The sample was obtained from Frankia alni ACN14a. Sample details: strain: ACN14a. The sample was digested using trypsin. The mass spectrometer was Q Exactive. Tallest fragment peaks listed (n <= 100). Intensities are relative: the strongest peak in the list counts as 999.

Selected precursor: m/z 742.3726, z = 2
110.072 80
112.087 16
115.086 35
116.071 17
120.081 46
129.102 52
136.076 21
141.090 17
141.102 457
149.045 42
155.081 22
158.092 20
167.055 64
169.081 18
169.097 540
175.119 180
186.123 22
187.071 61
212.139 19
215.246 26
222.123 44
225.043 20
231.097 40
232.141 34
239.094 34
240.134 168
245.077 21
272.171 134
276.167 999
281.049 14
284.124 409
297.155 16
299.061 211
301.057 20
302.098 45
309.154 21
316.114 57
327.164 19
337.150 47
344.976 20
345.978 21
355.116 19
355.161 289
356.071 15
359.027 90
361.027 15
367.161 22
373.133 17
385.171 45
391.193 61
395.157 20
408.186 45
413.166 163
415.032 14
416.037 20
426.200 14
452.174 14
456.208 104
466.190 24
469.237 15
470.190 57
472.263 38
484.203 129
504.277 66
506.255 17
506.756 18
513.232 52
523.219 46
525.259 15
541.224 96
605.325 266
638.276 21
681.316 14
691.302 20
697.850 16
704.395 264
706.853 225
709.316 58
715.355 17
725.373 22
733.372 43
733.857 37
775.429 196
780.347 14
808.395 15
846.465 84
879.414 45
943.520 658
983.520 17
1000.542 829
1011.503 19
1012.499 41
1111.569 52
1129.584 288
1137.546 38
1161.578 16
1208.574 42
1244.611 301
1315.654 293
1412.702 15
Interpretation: APADEGPAAVTLDTR
Est. probability: 99%
PTMs: none; Mass error: -0.5 ppm; Explained intensity: 84%; Protein match: Stress-inducible protein putative adenine nucleotide-binding domain (FRAAL4747, Q0RGJ9); Species: Frankia alni; Precursor neutral mass: 1482.731 Da; Residues whose order the peaks leave open: none
Peak annotations:
175.12	y(1)
276.17	y(2)
391.19	y(3)
504.28	y(4)
605.33	y(5)
704.40	y(6)
775.43	y(7)
846.47	y(8)
943.52	y(9)
472.26	y(9)^2
1000.54	y(10)
1129.58	y(11)
1244.61	y(12)
1315.65	y(13)
1412.70	y(14)
706.85	y(14)^2
169.10	b(2)
240.13	b(3)
355.16	b(4)
484.20	b(5)
541.22	b(6)
638.28	b(7)
709.32	b(8)
780.35	b(9)
879.41	b(10)
1208.57	b(13)
158.09	y(1)-NH3
983.52	y(10)-NH3
1111.57	y(11)-H2O
697.85	y(14)-H2O^2
222.12	b(3)-H2O
337.15	b(4)-H2O
466.19	b(5)-H2O
523.22	b(6)-H2O
691.30	b(8)-H2O
141.10	a(2)
212.14	a(3)
327.16	a(4)
456.21	a(5)
513.23	a(6)
681.32	a(8)
733.37	precursor-H2O^2
733.86	precursor-NH3^2
155.08	internal-GP
187.07	internal-AD
245.08	internal-DE
284.12	internal-PAD
297.16	internal-GPAA
302.10	internal-DEG
316.11	internal-ADE
373.13	internal-ADEG
413.17	internal-PADE
470.19	internal-PADEG
112.09	Imm-R-NH3